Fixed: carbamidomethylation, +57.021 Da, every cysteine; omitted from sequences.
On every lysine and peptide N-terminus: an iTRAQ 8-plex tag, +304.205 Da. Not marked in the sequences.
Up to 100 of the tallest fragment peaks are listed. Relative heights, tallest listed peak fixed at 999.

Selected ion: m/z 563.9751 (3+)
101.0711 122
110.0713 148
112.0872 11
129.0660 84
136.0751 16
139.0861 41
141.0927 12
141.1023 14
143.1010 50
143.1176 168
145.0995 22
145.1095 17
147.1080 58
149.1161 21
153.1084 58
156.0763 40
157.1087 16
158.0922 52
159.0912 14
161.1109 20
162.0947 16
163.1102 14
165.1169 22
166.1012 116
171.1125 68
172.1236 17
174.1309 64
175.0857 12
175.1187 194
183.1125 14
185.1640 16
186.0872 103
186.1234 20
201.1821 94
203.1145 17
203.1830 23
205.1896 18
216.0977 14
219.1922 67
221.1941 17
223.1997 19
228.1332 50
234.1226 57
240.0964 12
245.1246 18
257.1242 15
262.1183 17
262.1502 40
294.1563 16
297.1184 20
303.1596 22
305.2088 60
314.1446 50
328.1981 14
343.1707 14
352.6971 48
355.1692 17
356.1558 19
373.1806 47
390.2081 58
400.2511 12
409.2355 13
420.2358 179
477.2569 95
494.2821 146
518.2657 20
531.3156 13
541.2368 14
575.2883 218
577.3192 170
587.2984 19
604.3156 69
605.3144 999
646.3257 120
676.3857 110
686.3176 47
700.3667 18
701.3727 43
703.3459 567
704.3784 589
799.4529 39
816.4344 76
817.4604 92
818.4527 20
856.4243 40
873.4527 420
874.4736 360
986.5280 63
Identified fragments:
immonium Q 101.0711
immonium R-NH3 112.0872
internal GA 129.0660
internal IG-CO 143.1176
y1-H2O 157.1087
y1-NH3 158.0922
internal IG 171.1125
y1 175.1187
internal GQ 186.0872
internal QS 216.0977
internal QV 228.1332
y2-NH3 245.1246
internal QQ 257.1242
y2 262.1502
tag ion 305.2088
internal GQQ 314.1446
y7-H2O^2+ 343.1707
y3-NH3 373.1806
y3 390.2081
b1 420.2358
b2 477.2569
y4 518.2657
y5 575.2883
a3 577.3192
b3-H2O 587.2984
b3 605.3144
y6 646.3257
a4 676.3857
y7-NH3 686.3176
y7 703.3459
b4 704.3784
b5-H2O 799.4529
y8 816.4344
b5 817.4604
y9-NH3 856.4243
y9 873.4527
y10 986.5280
Call: N(+0.98)GQVIGIGAGQQSR (high, 99%)
Molecular formula: C63[13C]7H120N23[15N]O24 | Observed mass: 1688.903 Da

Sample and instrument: Protease for the digest: trypsin. Mass spectrometer used: Q Exactive.